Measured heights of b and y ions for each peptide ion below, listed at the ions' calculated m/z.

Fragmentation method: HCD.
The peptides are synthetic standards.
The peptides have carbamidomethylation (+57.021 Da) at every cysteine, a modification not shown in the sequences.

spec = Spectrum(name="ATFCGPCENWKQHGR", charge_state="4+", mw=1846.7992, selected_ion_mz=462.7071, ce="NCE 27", mass=[173.092, 175.119, 232.140, 313.180, 320.160, 352.177, 369.199, 406.220, 437.872, 456.879, 463.241, 480.191, 497.258, 510.223, 527.763, 559.245, 607.778, 625.353, 656.304, 684.815, 764.830, 811.432, 925.475, 1054.518], intensity=[21, 7, 6, 4, 1, 1, 9, 7, 23, 46, 55, 2, 15, 67, 15, 23, 23, 7, 36, 100, 32, 2, 2, 1], assignment=["b2", "y1", "y2", "y5²⁺", "b3", "y8³⁺", "y3", "y6²⁺", "y10³⁺", "y11³⁺", "y7²⁺", "b4", "y4", "y12³⁺", "y8²⁺", "y13³⁺", "y9²⁺", "y5", "y10²⁺", "y11²⁺", "y12²⁺", "y6", "y7", "y8"])

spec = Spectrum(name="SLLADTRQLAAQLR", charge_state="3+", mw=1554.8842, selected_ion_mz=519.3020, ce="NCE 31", mass=[175.119, 201.123, 208.634, 244.153, 279.672, 288.203, 314.207, 379.214, 385.245, 416.262, 443.243, 478.293, 487.299, 499.785, 500.271, 528.817, 535.304, 558.336, 586.331, 601.319, 621.849, 671.420, 678.391, 734.933, 757.420, 799.478, 885.479, 998.563, 1069.600], intensity=[3, 28, 1, 1, 1, 1, 5, 1, 1, 1, 1, 1, 3, 1, 1, 52, 1, 5, 20, 1, 56, 1, 100, 1, 1, 1, 1, 1, 1], assignment=["y1", "b2", "y3²⁺", "y4²⁺", "y5²⁺", "y2", "b3", "b7²⁺", "b4", "y3", "b8²⁺", "y8²⁺", "y4", "b9²⁺", "b5", "y9²⁺", "b10²⁺", "y5", "y10²⁺", "b6", "y11²⁺", "y6", "y12²⁺", "y13²⁺", "b7", "y7", "b8", "b9", "b10"])

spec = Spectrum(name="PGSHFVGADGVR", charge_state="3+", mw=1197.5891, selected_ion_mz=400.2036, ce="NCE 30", mass=[155.081, 175.119, 190.090, 242.114, 259.140, 263.624, 274.187, 313.158, 331.209, 337.185, 341.669, 377.188, 379.172, 434.701, 446.236, 479.249, 517.273, 522.765, 526.241, 551.275, 574.294, 625.309, 673.363, 682.331, 820.431], intensity=[4, 16, 8, 1, 2, 25, 1, 4, 49, 1, 5, 1, 64, 2, 17, 6, 11, 1, 25, 7, 100, 1, 29, 2, 10], assignment=["b2", "y1", "b4²⁺", "b3", "y5²⁺", "b5²⁺", "y2", "b6²⁺", "y3", "y7²⁺", "b7²⁺", "b8²⁺", "b4", "b9²⁺", "y4", "y9²⁺", "y5", "y10²⁺", "b5", "y11²⁺", "y6", "b6", "y7", "b7", "y8"])

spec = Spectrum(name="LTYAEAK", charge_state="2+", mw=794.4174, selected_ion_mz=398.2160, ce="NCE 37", mass=[147.113, 215.139, 218.150, 347.193, 418.230, 581.293, 682.341], intensity=[82, 17, 100, 22, 50, 38, 20], assignment=["y1", "b2", "y2", "y3", "y4", "y5", "y6"])

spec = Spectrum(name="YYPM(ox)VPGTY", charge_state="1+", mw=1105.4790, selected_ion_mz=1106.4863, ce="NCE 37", mass=[182.081, 327.134, 340.150, 424.187, 437.203, 536.271, 780.360], intensity=[26, 47, 10, 13, 100, 17, 2], assignment=["y1", "b2", "y3", "b3", "y4", "y5", "y7"])

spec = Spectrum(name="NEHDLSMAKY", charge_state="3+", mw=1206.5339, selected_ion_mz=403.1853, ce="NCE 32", mass=[182.081, 310.176, 381.152, 381.213, 496.179, 512.254, 599.286, 609.263, 696.295], intensity=[100, 53, 9, 61, 43, 30, 13, 10, 5], assignment=["y1", "y2", "b3", "y3", "b4", "y4", "y5", "b5", "b6"])